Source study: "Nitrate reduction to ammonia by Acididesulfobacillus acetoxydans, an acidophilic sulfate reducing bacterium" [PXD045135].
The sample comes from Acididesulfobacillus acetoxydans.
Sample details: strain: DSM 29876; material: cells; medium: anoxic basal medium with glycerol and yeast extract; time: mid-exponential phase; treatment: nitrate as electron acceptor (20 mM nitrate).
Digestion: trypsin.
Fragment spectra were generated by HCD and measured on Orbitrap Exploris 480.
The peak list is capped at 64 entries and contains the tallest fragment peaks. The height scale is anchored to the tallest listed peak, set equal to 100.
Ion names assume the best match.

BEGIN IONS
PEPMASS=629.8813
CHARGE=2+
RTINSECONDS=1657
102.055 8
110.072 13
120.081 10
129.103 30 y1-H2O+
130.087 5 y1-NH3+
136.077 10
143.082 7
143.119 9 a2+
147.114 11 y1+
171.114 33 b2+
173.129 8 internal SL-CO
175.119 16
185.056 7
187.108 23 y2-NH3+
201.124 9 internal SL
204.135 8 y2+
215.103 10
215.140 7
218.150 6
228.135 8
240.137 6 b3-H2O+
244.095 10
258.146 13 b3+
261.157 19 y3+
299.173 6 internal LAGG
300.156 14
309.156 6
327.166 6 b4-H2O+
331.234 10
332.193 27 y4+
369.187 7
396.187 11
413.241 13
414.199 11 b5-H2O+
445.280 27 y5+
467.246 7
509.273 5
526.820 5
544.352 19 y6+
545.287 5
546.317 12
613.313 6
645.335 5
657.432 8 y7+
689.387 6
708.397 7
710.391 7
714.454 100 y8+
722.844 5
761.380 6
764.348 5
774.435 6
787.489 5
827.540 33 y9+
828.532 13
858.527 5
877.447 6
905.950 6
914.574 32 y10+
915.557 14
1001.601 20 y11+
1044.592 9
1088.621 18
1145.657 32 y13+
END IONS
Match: LGSSSLGLVLAGGK (90%)
Calculated mass: 1257.7293 Da
Share of listed intensity explained: 60%
Bonds covered: 13 of 13
Taxon: Acididesulfobacillus acetoxydans
Neutral mass: 1257.748 Da